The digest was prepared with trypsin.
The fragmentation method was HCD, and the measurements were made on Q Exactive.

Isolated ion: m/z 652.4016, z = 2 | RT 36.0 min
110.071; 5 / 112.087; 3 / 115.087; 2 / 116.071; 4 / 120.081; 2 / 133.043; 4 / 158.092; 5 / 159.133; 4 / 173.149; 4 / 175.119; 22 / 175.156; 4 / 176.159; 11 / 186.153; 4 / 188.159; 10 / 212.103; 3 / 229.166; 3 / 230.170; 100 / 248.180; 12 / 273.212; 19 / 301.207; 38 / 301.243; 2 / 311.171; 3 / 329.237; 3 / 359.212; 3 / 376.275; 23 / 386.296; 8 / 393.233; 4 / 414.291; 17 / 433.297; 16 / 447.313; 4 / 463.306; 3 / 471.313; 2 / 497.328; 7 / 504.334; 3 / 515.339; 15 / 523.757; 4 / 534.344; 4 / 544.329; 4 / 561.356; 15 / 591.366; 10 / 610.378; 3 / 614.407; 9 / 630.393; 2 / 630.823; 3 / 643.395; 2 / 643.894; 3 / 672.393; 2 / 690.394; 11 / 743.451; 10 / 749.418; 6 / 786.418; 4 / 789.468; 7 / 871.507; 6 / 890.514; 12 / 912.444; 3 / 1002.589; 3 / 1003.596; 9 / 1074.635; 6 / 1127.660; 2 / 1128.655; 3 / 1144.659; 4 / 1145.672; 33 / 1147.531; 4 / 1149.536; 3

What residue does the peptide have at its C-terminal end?
K, lysine.

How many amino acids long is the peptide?
Number of residues: 8.

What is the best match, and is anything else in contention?
(tmt)-AITVEQGK(tmt) (0.99)

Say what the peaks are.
[(230.170, "tag ion"), (273.212, "a1"), (301.207, "b1"), (376.275, "y1"), (386.296, "a2"), (414.291, "b2"), (433.297, "y2"), (497.328, "b3-H2O"), (515.339, "b3"), (544.329, "y3-NH3"), (561.356, "y3"), (614.407, "b4"), (643.395, "parent-H2O²⁺"), (643.894, "parent-NH3²⁺"), (672.393, "y4-H2O"), (690.394, "y4"), (743.451, "b5"), (789.468, "y5"), (871.507, "b6"), (890.514, "y6"), (1003.596, "y7")]

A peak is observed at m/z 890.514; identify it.
The peak at m/z 890.514 is y6: the last 6 residues (TVEQGK), charge 1+.

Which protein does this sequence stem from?
Methylmalonate-semialdehyde/malonate-semialdehyde dehydrogenase [acylating], mitochondrial (ALDH6A1, A0A669EMA6), residues 106 to 113.

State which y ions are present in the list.
y1, y2, y3, y4, y5, y6 and y7.

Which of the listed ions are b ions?
b1, b2, b3, b4, b5 and b6.